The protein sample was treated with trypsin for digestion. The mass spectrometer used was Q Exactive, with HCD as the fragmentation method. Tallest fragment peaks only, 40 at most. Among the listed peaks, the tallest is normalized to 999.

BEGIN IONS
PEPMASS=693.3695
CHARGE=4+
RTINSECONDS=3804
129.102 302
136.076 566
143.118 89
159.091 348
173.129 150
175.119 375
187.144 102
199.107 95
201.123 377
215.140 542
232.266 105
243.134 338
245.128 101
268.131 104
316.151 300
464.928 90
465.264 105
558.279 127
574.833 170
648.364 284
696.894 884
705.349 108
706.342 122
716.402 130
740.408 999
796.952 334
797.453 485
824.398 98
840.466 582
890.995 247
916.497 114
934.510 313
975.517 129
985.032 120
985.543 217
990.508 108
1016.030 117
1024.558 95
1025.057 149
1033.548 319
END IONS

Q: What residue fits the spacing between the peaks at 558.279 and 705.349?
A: The gap is 147.070, which matches phenylalanine (F), residue mass 147.068.

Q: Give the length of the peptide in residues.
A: Number of residues: 24.

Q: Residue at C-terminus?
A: Arginine (R)

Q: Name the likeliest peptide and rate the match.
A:
  LESDLFPTSTSLSPFYLRPPSFLR | 99%

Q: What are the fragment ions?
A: y12++ at 740.408 | y11++ at 696.894 | y14++ at 840.466 | imm Y at 136.076 | a2 at 215.140 | y13++ 13C at 797.453 | internal-SL at 201.123 | y1 at 175.119 | b2 at 243.134 | y13++ at 796.952 | y18++ at 1033.548 | y16++ at 934.510 | internal-SDL at 316.151 | y10++ at 648.364 | y15++ at 890.995 | y9++ at 574.833 | internal-SL-CO at 173.129 | y18-NH3++ at 1025.057 | y6 at 716.402 | b5 at 558.279 | y17++ at 985.032 | b6 at 705.349 | y11+++ 13C at 465.264 | internal-FP at 245.128 | y18-H2O++ at 1024.558 | internal-PT at 199.107 | y11+++ at 464.928

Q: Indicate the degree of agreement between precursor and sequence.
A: Since the calculated m/z is 693.3667, the error works out to +4.0 ppm.

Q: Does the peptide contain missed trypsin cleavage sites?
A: Zero missed sites.